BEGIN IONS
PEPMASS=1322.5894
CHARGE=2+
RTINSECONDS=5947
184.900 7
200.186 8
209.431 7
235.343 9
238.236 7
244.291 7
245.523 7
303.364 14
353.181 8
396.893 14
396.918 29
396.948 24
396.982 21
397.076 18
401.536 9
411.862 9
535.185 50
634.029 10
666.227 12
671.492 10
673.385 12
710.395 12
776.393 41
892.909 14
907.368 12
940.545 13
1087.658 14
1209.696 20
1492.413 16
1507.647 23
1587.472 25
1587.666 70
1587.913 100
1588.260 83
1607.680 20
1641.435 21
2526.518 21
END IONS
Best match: C[+57.0215]EYVMQLITPAAC[+57.0215]SEDPDELFR 0.60
Neutral mass: 2643.164 Da
Assignments:
- y6, 776.393
- b7-17, 907.368
- y14, 1607.680

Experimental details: In terms of species, the sample is from Schistosoma mansoni. Recorded for this sample: material: esophageal fragment of adult worm; time: adult, 45 days after mouse infection. For digestion, trypsin was used. The instrument used was Q Exactive HF.